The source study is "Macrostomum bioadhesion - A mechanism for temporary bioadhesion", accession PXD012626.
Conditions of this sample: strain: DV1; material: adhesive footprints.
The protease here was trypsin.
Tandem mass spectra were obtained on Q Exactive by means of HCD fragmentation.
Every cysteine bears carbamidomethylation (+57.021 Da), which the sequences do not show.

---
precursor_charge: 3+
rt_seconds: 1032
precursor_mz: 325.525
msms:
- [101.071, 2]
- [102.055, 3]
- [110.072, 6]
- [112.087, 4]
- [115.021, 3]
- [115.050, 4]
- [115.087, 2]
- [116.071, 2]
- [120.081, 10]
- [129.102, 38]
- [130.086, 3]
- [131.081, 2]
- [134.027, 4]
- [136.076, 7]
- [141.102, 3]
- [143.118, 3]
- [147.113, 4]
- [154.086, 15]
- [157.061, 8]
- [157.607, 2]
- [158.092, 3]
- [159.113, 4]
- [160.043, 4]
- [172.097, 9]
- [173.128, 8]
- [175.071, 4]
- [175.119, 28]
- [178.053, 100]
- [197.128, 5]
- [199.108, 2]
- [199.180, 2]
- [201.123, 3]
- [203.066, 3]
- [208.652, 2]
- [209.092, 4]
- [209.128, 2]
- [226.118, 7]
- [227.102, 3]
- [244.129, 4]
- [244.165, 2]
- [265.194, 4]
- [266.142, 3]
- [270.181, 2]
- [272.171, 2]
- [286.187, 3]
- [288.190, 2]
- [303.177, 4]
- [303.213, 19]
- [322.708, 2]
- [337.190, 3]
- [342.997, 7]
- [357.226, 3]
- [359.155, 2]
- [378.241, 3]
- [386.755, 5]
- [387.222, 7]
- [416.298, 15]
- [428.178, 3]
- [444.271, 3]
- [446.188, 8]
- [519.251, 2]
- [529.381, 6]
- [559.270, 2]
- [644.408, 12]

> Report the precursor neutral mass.
M = (m/z − 1.00728) × 3 = 973.553 Da.

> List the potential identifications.
#1 SDKDILKR, probability 99%

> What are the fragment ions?
112.087 (immonium R-NH3), 158.092 (y1-NH3), 175.071 (a2), 175.119 (y1), 203.066 (b2), 208.652 (y3(2+)), 265.194 (y4(2+)), 286.187 (y2-NH3), 303.213 (y2), 322.708 (y5(2+)), 359.155 (DKD internal), 378.241 (y6-NH3(2+)), 386.755 (y6(2+)), 416.298 (y3), 428.178 (b4-H2O), 444.271 (y7(2+)), 446.188 (b4), 529.381 (y4), 559.270 (b5), 644.408 (y5)

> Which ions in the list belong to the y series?
y1, y2, y3, y4, y5, y6 and y7.

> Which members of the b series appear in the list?
b2, b4 and b5.